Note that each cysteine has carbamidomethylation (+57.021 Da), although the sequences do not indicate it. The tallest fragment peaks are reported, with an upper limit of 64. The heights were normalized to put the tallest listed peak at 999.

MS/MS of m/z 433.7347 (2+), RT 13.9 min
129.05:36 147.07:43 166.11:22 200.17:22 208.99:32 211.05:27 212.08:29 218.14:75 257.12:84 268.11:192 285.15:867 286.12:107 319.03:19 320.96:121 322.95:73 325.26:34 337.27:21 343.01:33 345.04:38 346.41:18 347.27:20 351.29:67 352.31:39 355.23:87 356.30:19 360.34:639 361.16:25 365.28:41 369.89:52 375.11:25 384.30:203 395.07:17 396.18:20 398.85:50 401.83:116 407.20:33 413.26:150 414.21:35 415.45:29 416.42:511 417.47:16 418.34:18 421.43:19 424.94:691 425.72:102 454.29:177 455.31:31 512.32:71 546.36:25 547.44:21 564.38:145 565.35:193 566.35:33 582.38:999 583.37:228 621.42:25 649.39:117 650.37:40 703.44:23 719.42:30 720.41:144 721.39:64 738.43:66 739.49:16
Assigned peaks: 147.07 -> y1 | 200.17 -> y2-H2O | 218.14 -> y2 | 257.12 -> a2 | 268.11 -> b2-NH3 | 285.15 -> b2 | 337.27 -> y3-H2O | 355.23 -> y3 | 356.30 -> y3 13C | 360.34 -> y6++ | 396.18 -> b3-NH3 | 413.26 -> b3 | 414.21 -> b3 13C | 424.94 -> p-H2O++ | 454.29 -> y4 | 455.31 -> y4 13C | 512.32 -> b4 | 564.38 -> y5-H2O | 565.35 -> y5-NH3 | 566.35 -> y5-NH3 13C | 582.38 -> y5 | 583.37 -> y5 13C | 649.39 -> b5 | 650.37 -> b5 13C | 703.44 -> b6-NH3 | 719.42 -> y6 | 720.41 -> b6 | 721.39 -> b6 13C
Proposed peptide: FHQVHAK - confident
PTMs: none
Elemental formula: C40H59N13O9
Theoretical neutral mass: 865.4559 Da
Mass error: -1.2 ppm
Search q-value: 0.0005
Protein: Non-homologous end joining protein Ku (mku, P9WKD9)
Taxon: Mycobacterium tuberculosis
Precursor neutral mass: 865.455 Da
Order taken from the database: none

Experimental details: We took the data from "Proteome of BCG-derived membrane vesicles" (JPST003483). Source species: Mycobacterium tuberculosis variant bovis BCG. Sample details: strain: BCG; material: membrane vesicles; extract: SDS-PAGE in-gel tryptic digest. Cleavage enzyme: trypsin. Acquisition instrument: LTQ Orbitrap Velos Pro. Fragment masses are of low resolution, good to about 0.5 m/z.